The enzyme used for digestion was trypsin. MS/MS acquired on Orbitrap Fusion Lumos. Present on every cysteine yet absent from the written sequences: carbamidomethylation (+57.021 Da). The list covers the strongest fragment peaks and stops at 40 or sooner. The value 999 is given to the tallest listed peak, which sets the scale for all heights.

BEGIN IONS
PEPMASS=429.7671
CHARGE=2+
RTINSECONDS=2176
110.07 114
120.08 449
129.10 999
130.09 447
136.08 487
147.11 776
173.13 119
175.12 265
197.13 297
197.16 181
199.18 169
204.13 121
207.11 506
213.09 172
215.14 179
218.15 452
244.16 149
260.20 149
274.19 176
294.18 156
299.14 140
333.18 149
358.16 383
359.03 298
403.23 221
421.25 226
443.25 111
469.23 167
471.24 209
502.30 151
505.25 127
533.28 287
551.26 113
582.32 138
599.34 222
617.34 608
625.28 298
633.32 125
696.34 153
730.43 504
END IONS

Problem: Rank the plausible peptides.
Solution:
1. KIEDLIK (probable)

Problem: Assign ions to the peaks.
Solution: 147.11 (y1) | 260.20 (y2) | 730.43 (y6) | 599.34 (b5) | 129.10 (y1-H2O) | 130.09 (y1-NH3) | 469.23 (b4-NH3) | 582.32 (b5-NH3) | 421.25 (parent-NH3++) | 358.16 (IED internal) | 471.24 (IEDL internal)

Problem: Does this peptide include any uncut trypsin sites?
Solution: Number missed: 1, directly after K1.

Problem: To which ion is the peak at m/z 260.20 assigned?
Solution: Assignment for m/z 260.20: y2, i.e. the last 2 residues (IK), charge 1+.